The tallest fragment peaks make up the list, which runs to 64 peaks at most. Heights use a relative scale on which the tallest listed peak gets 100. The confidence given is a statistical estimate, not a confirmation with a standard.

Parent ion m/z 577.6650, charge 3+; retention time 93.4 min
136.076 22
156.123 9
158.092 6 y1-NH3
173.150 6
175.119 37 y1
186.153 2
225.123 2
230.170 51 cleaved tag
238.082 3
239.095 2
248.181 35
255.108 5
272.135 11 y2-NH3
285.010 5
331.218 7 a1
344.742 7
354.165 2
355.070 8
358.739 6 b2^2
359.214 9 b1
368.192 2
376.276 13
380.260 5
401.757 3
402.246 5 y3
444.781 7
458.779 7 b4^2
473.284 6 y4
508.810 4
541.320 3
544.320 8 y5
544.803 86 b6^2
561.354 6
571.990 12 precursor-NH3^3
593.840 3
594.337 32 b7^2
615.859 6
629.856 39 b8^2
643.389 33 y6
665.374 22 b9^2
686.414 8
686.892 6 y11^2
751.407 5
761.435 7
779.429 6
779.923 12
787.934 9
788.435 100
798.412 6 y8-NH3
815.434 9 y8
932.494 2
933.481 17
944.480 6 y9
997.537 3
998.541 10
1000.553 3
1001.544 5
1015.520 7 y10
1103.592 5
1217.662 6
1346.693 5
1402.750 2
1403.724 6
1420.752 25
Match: [TMT6plex]-EK[TMT6plex]AEGDVAALNR (prob. 0.99)
PTMs: a TMT 6/10/11-plex tag on the N-terminus and a TMT 6/10/11-plex tag on K2 | Elemental formula: C68[13C]8H129N19[15N]2O24 | Theoretical neutral mass: 1729.9728 Da | Intensity explained: 51% | Bonds covered: 9 of 11 | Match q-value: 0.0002 | From protein: Tropomyosin alpha-4 chain (TPM4, P67936) | Residues: 43-54

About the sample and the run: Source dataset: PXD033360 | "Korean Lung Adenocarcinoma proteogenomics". The origin of the sample is Homo sapiens. Sample details: material: lung tissue; clinical group: never-smoker lung adenocarcinoma without EGFR or ALK alteration; extract: tryptic peptides, high-pH reversed-phase fraction, global proteome; fraction: 3. The peptides come from proteins digested with trypsin. Fragmentation was carried out by HCD, with Q Exactive as the instrument.